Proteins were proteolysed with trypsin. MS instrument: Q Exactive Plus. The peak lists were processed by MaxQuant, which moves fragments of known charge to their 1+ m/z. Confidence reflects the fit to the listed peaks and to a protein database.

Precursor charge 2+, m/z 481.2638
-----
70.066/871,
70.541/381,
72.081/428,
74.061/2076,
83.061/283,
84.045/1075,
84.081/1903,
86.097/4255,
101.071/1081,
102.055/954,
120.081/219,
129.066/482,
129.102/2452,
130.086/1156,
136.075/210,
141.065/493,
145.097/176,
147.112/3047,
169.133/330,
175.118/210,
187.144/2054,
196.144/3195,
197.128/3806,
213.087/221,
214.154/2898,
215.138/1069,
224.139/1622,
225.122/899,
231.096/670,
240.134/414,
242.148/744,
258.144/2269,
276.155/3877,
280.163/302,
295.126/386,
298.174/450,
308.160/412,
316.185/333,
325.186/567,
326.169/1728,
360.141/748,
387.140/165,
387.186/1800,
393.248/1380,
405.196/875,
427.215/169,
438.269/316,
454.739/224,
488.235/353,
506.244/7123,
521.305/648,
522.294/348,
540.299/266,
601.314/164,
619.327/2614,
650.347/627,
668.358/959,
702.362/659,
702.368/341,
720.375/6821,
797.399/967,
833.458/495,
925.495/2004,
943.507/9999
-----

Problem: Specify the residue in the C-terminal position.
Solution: K, that is, lysine.

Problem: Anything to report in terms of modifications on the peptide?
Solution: No, nothing to report.

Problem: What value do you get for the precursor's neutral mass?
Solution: 960.513 Da, calculated as (m/z − 1.00728) × 2.

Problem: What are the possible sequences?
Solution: QLTLTEEK (confident)

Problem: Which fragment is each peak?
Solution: 74.061 [immonium T] | 84.045 [immonium E-H2O] | 84.081 [immonium K-NH3] | 86.097 [immonium L/I] | 101.071 [a1] | 102.055 [immonium E] | 129.102 [y1-H2O] | 130.086 [y1-NH3] | 147.112 [y1] | 187.144 [internal LT-CO] | 197.128 [internal LT-H2O] | 213.087 [internal TE-H2O] | 214.154 [a2] | 215.138 [internal LT] | 224.139 [b2-H2O] | 225.122 [b2-NH3] | 231.096 [internal TE] | 242.148 [b2] | 258.144 [y2-H2O] | 276.155 [y2] | 298.174 [internal TLT-H2O] | 316.185 [internal TLT] | 325.186 [b3-H2O] | 326.169 [b3-NH3] | 360.141 [internal TEE] | 387.186 [y3-H2O] | 405.196 [y3] | 438.269 [b4-H2O] | 488.235 [y4-H2O] | 506.244 [y4] | 540.299 [b5-NH3] | 601.314 [y5-H2O] | 619.327 [y5] | 668.358 [b6-H2O] | 702.368 [y6-H2O] | 720.375 [y6] | 797.399 [b7-H2O] | 833.458 [y7]

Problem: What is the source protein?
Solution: Gliding motility-associated C-terminal domain-containing protein (SAMN05444388_108158, A0A1M5RHW8), residues 5275 to 5282.

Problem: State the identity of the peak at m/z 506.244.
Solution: You are looking at y4 at m/z 506.244, which corresponds to the last 4 residues (TEEK), charge 1+.